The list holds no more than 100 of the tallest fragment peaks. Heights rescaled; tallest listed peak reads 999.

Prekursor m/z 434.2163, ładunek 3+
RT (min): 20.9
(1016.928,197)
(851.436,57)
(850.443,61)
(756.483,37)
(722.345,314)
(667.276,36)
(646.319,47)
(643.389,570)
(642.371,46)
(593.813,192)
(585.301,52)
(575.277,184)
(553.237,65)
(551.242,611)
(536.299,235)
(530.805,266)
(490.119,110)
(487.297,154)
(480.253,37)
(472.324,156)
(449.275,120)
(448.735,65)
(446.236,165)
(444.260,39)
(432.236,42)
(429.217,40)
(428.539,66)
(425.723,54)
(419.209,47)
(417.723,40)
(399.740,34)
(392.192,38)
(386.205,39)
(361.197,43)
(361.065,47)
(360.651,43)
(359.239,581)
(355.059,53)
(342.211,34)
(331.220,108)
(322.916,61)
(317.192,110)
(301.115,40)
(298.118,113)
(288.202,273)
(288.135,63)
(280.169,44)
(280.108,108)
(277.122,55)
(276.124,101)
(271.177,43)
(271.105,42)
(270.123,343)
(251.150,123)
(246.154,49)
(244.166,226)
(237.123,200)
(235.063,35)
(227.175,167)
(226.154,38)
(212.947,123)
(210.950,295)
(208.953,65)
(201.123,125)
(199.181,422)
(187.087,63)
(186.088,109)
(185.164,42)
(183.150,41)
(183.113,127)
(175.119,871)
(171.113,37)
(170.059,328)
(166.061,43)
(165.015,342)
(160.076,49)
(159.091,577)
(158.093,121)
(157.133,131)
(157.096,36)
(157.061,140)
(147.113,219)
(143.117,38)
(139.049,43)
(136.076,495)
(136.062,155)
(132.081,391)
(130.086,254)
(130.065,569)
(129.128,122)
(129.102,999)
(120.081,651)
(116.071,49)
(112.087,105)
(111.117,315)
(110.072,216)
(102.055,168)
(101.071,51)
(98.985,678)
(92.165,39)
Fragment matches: y1 = 175.12, y2 = 246.15, y3 = 317.19, y4 = 446.24, y5 = 575.28, y6 = 722.35, y7 = 850.44, y7²⁺ = 425.72, b2 = 288.14, y1-NH3 = 158.09, y4-NH3 = 429.22, b2-H2O = 270.12, parent-NH3³⁺ = 428.54, imm. E = 102.06, imm. R-NH3 = 112.09, imm. F = 120.08, imm. Y = 136.08, imm. W = 159.09
Matches: {"WTYKFEEAAR": "near certain"}
Modifications: none | Molecular formula: C61H85N15O17 | Monoisotopic mass: 1299.6248 Da | Backbone bonds with an ion: 8 of 9 | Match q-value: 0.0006 | Source protein: M28-family zinc peptidase (CCNA_03205, A0A0H3CE84) | Protein's organism: Caulobacter vibrioides | Measured neutral mass: 1299.627 Da | Order not fixed by the main ion series: W1-T2

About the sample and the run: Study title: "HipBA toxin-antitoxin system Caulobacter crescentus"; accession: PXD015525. Sampled organism(s): Caulobacter vibrioides NA1000. Recorded for this sample: strain: NA1000; material: cells; genotype: wild type; time: exponential phase; medium: PYE; extract: SCX fraction, IMAC phosphopeptide enrichment. The peptides result from digestion with trypsin. Acquisition details: instrument Q Exactive, fragmentation HCD.